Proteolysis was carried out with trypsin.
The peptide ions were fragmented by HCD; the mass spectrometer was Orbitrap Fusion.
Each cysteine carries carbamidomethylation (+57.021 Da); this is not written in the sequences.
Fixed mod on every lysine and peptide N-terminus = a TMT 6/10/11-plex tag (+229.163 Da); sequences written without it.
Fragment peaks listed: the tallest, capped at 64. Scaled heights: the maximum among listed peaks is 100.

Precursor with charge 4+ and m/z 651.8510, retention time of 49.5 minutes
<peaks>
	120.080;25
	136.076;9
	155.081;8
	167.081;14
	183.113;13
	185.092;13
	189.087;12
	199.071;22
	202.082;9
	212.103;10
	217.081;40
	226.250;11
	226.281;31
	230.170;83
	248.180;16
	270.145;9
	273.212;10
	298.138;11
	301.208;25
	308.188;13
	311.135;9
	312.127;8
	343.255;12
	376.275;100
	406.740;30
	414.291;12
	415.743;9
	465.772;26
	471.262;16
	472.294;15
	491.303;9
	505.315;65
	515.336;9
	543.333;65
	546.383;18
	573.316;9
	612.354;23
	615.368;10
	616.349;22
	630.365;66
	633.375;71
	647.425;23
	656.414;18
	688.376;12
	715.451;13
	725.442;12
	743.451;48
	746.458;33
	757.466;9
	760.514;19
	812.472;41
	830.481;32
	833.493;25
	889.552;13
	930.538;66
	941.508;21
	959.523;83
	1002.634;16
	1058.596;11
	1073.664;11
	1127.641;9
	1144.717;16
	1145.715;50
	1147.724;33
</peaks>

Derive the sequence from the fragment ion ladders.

At charge 4+, a precursor m/z of 651.8510 gives a neutral mass of 2603.375 Da.

Take water plus a proton (19.018) as the start and read the y series from the C-terminus:
y1 376.275: +357.257 = K(+229.16)
y2 505.315: +129.040 = E
y3 633.375: +128.060 = Q
y4 746.458: +113.083 = L/I
y5 833.493: +87.035 = S
y6 930.538: +97.045 = P
From the final y ion to the full peptide (MH+): 1673.84 = unidentified residues

The b-ion series, read from the N-terminus, with a start of 1.007 (one proton):
b1 343.255: +342.248 = L/I with the terminal +229.16
b2 472.294: +129.039 = E
b3 543.333: +71.039 = A
b4 630.365: +87.032 = S
b5 743.451: +113.086 = L/I
b6 830.481: +87.030 = S
b7 959.523: +129.042 = E
b8 1058.596: +99.073 = V

b 1058.596 plus y 930.538 differs from the neutral mass plus two protons by 616.26 = unidentified residues

These singly charged ions give only part of the sequence: LEASLSEV<616.26>PSLQEK. Leu and Ile weigh the same, so both are written L.

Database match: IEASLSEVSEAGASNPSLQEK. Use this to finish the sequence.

616.26: SEAGASN, 616.245 by calculation
Peptide mass: 2603.370 Da (calculated).

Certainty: confident, 99%
Marked peaks: y1 at 376.275, y2 at 505.315, y3 at 633.375, y4 at 746.458, y5 at 833.493, y6 at 930.538, y6²⁺ at 465.772, b1 at 343.255, b2 at 472.294, b3 at 543.333, b4 at 630.365, b5 at 743.451, b6 at 830.481, b7 at 959.523, b8 at 1058.596, y3-H2O at 615.368, y3-NH3 at 616.349, y3-H2O²⁺ at 308.188, b4-H2O at 612.354, b5-H2O at 725.442, b6-H2O at 812.472, b7-H2O at 941.508, a3 at 515.336, a5 at 715.451, internal PS-H2O at 167.081, internal PS at 185.092, internal SE-CO at 189.087, internal SE-H2O at 199.071, internal SN at 202.082, internal NP at 212.103, internal SE at 217.081, tag ion at 230.170